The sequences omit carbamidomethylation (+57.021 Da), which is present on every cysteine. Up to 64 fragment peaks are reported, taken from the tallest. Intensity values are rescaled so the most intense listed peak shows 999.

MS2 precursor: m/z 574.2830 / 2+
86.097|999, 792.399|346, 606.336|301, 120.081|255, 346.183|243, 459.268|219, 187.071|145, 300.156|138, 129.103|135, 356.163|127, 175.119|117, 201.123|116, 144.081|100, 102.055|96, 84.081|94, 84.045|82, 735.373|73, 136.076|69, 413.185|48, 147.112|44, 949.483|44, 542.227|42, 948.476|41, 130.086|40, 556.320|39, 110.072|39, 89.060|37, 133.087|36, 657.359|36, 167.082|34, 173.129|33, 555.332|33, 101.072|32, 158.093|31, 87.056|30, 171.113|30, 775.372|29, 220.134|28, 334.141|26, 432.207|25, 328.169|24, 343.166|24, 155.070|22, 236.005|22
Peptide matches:
1) (pyro)-QMIGEFLGNR (99%)
PTMs: cyclisation to pyroglutamate on the N-terminus
Elemental formula: C50H78N14O15S
Calculated mass: 1146.5492 Da
Matched intensity: 76%
Bonds covered: 6 of 9
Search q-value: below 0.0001
Ion assignments: 84.05 = a1+ | 86.10 = L/I immonium | 87.06 = N immonium | 101.07 = Q immonium | 102.06 = E immonium | 120.08 = F immonium | 158.09 = y1-NH3+ | 171.11 = int(IG) | 175.12 = y1+ | 187.07 = int(GE) | 300.16 = int(IGE) | 328.17 = a3+ | 334.14 = int(GEF) | 346.18 = y3+ | 356.16 = b3+ | 413.19 = b4+ | 459.27 = y4+ | 542.23 = b5+ | 606.34 = y5+ | 735.37 = y6+ | 775.37 = y7-NH3+ | 792.40 = y7+

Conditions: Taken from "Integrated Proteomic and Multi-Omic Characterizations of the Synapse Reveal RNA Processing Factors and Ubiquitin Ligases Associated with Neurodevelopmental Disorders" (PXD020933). The study's record names Homo sapiens and Mus musculus. The sample: strain: hiPSC-derived induced neurons; material: induced neurons; time: 3 weeks; extract: postsynaptic density fraction. The protease used was trypsin. Fragmentation: HCD; instrument: Q Exactive.